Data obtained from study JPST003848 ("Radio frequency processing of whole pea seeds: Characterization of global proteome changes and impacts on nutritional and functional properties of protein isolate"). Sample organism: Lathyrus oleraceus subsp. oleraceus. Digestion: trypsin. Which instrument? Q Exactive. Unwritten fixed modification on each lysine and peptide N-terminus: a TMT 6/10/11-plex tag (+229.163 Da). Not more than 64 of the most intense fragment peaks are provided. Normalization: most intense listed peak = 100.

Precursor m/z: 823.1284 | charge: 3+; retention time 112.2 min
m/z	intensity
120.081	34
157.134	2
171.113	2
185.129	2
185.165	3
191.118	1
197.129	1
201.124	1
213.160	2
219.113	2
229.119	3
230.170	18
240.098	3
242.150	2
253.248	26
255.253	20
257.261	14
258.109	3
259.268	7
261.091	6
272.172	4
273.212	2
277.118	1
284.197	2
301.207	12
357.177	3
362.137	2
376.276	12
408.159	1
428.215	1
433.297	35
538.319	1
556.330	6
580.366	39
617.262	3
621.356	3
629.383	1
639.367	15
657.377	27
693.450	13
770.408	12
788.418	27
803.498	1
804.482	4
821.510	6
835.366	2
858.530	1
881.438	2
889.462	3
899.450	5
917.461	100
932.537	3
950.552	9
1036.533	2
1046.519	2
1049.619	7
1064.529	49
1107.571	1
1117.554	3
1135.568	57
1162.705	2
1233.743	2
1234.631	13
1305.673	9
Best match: APGTTMEFAVAIVEQLFGK
Confidence: 99%
Mods: only the fixed ones
Elemental formula: C108[13C]8H185N23[15N]2O31S
Monoisotopic mass: 2466.3598 Da
Error: +1.4 ppm
Bonds covered: 16 of 18
Source protein: Protein DJ-1 B (KIW84_056706, A0A9D4X3Y5)
Taxon: Pisum sativum
Marked peaks: b7 at 917.461, b9 at 1135.568, b8 at 1064.529, y3 at 580.366, y2 at 433.297, imm(F) at 120.081, b6 at 788.418, b5 at 657.377, cleaved tag at 230.170, b5-H2O at 639.367, b10 at 1234.631, y4 at 693.450, b1 at 301.207, y1 at 376.276, b6-H2O at 770.408, y6 at 950.552, b11 at 1305.673, y7 at 1049.619, b4 at 556.330, y5 at 821.510, int. ME at 261.091, b7-H2O at 899.450, y5-NH3 at 804.482, int. PGTTME at 617.262, int. VEQ at 357.177, a7 at 889.462, int. EQ at 258.109, b9-H2O at 1117.554, int. EQ-H2O at 240.098, y6-H2O at 932.537, int. VE at 229.119, int. IV-CO at 185.165, y8 at 1162.705, int. FA at 219.113, int. AI at 185.129, a1 at 273.212, int. QL at 242.150, int. AV at 171.113, int. IV at 213.160, y9 at 1233.743, int. TME at 362.137, int. VAI at 284.197, a8 at 1036.533, int. AI-CO at 157.134, b8-H2O at 1046.519, b4-H2O at 538.319, int. EF at 277.118, int. VE-CO at 201.124, a9 at 1107.571, a5 at 629.383, int. FA-CO at 191.118, int. MEF at 408.159